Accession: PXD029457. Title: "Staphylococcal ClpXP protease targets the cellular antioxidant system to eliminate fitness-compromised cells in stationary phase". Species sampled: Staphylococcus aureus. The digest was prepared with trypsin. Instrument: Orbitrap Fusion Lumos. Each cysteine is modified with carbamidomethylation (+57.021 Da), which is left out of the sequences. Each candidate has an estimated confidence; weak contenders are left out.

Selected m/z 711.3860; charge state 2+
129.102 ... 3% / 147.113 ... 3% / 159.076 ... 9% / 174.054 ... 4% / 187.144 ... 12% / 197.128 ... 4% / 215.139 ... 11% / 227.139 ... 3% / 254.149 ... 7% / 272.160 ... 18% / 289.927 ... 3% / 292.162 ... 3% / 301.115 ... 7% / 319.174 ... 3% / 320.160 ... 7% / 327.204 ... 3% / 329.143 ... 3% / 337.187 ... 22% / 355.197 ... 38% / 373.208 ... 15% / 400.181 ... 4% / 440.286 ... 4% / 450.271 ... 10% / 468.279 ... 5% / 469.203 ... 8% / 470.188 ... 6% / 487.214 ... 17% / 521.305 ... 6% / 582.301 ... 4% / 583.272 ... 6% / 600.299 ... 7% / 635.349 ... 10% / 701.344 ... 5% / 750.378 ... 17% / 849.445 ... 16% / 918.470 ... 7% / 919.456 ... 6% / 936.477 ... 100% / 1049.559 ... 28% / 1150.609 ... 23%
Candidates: {"TGLTISVDNAIW[Trp->Kynurenin]K": 0.90}
Matched intensity: 85%
Cleavages seen: 11 of 12
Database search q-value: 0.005
Protein match: Elongation factor P (efp, P64038)
Observed mass: 1420.757 Da
Residues whose order the peaks leave open: T1-G2
Peak identities: 129.10 = y1-H2O | 147.11 = y1 | 159.08 = b2 | 187.14 = internal-LT-CO | 197.13 = internal-LT-H2O | 215.14 = internal-LT | 254.15 = b3-H2O | 272.16 = b3 | 301.12 = internal-DNA | 319.17 = y2-H2O | 320.16 = y2-NH3 | 329.14 = internal-VDN | 337.19 = y2 | 355.20 = b4-H2O | 373.21 = b4 | 400.18 = internal-VDNA | 450.27 = y3 | 468.28 = b5-H2O | 521.31 = y4 | 635.35 = y5 | 750.38 = y6 | 849.45 = y7 | 918.47 = y8-H2O | 919.46 = y8-NH3 | 936.48 = y8 | 1049.56 = y9 | 1150.61 = y10